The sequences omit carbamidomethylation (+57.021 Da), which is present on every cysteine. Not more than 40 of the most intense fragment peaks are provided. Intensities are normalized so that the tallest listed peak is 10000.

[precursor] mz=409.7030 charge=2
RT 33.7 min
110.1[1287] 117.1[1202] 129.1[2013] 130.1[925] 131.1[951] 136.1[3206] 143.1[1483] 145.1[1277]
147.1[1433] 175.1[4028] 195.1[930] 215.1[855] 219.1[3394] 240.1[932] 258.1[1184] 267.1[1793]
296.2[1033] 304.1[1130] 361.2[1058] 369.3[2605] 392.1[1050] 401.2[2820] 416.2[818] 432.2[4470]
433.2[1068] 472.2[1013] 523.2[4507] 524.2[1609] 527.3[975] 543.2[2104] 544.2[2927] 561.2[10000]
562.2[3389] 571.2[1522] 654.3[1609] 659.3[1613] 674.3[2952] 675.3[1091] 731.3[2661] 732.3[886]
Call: SGLEQER - 0.99
Modified residues: none | Calculated mass: 817.3930 Da | Error: -1.9 ppm | Bonds covered: 6 of 6 | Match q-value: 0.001 | Measured neutral mass: 817.391 Da | Order not shown by the fragments: none
Assigned peaks:
m/z 175.1: y1
m/z 304.1: y2
m/z 432.2: y3
m/z 561.2: y4
m/z 674.3: y5
m/z 731.3: y6
m/z 145.1: b2
m/z 258.1: b3
m/z 543.2: y4-H2O
m/z 544.2: y4-NH3
m/z 240.1: b3-H2O
m/z 117.1: a2
m/z 433.2: y3 isotope
m/z 562.2: y4 isotope
m/z 675.3: y5 isotope
m/z 732.3: y6 isotope

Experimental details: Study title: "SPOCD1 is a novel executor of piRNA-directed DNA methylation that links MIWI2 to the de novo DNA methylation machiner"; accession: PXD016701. Sampled organism(s): Mus musculus. Sample conditions: material: foetal testis; time: embryonic day 16.5; genotype: Spocd1 HA-tagged (Spocd1HA/+); treatment: benzonase; extract: anti-HA immunoprecipitation. Digested with trypsin. Note that the data were acquired on Orbitrap Fusion Lumos with HCD fragmentation. Expect fragment mass errors of up to 0.5 m/z.